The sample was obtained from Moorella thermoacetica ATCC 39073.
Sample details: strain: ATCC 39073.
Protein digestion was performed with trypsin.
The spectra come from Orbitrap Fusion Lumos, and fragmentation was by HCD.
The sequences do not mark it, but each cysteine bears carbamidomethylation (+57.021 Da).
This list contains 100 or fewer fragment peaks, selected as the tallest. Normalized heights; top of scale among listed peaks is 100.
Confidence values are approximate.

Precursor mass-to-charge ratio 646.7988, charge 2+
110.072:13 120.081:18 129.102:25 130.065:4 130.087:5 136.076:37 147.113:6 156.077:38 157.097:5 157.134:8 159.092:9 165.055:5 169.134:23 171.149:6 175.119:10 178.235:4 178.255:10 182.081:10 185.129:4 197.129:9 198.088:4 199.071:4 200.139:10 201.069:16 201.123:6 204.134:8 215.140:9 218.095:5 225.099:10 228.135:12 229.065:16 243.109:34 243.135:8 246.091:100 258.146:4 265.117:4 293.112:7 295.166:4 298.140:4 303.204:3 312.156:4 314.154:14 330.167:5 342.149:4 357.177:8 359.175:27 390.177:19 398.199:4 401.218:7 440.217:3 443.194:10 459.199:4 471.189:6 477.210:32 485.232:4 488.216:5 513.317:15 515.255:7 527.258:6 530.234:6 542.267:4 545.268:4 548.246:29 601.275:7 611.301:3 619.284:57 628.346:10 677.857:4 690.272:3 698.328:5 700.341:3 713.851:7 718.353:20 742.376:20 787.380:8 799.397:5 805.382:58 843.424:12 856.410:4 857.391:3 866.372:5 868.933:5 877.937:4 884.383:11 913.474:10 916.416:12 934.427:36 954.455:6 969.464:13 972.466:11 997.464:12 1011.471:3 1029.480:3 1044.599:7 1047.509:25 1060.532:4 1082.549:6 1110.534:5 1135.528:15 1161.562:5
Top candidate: MNLESVAASFSH - 99%
Elemental formula: C55H85N15O19S; Precursor mass error: -2.8 ppm; Bond coverage: 11 of 11; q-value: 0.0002; Neutral mass: 1291.583 Da
Marked peaks: immonium H 110.072, immonium F 120.081, y1 156.077, internal-NL-CO 200.139, internal-LE-CO 215.140, a2 218.095, y2-H2O 225.099, internal-NL 228.135, b2-NH3 229.065, y2 243.109, internal-LE 243.135, b2 246.091, internal-SVA 258.146, internal-LES-H2O 312.156, internal-LES 330.167, b3-NH3 342.149, internal-NLE 357.177, b3 359.175, y3 390.177, y4-H2O 459.199, b4-NH3 471.189, y4 477.210, b4 488.216, y10-H2O++ 515.255, y5-H2O 530.234, y5 548.246, y6-H2O 601.275, y6 619.284, y7-H2O 700.341, y7 718.353, y8-H2O 787.380, y8 805.382, y9-H2O 916.416, y9 934.427, y10 1047.509, y11 1161.562